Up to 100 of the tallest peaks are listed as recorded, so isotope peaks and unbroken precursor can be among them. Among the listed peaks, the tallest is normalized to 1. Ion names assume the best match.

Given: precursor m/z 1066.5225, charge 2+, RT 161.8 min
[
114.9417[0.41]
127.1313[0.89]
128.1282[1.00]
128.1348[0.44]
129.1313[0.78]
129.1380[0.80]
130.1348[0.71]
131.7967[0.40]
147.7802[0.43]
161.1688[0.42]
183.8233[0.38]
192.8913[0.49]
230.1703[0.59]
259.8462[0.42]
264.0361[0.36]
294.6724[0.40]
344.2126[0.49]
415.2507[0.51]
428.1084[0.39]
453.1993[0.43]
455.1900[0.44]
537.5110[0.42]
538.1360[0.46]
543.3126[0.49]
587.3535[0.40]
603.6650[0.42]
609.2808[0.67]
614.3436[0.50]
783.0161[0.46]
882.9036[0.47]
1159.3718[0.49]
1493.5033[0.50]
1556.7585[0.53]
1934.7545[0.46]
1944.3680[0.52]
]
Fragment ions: 609.28 -> y5, 344.21 -> b1 +(tmt)-N, 415.25 -> b2 +A, 543.31 -> b4 +AG, 614.34 -> b5 +A, 230.17 -> intact tag, 127.13 -> reporter ion, 128.13 -> reporter ion, 128.13 -> reporter ion, 129.13 -> reporter ion, 129.14 -> reporter ion, 130.13 -> reporter ion
Top candidate: (tmt)-NAAGAISPPSEPSDAITC(mmts)R
Reliability: 90%
PTMs: a TMT 6/10/11-plex tag on the N-terminus and methylthio (MMTS) blocking on C18; Elemental formula: C85[13C]4H147N24[15N]O31S2; Monoisotopic mass: 2131.0241 Da; Intensity explained: 44%; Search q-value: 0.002; Organism: Oryctolagus cuniculus; Residues the ladder does not order: A3-G4, I6-D14, A15-R19

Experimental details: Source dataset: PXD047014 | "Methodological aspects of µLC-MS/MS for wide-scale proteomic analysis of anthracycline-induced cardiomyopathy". In terms of species, the sample is from Oryctolagus cuniculus. Sample details: strain: New Zealand White; material: left ventricular myocardium; tmt channels: daunorubicin-treated and saline control, 3 animals each. The proteins were cleaved with trypsin. The peptide ions were fragmented by HCD; the mass spectrometer was Q Exactive.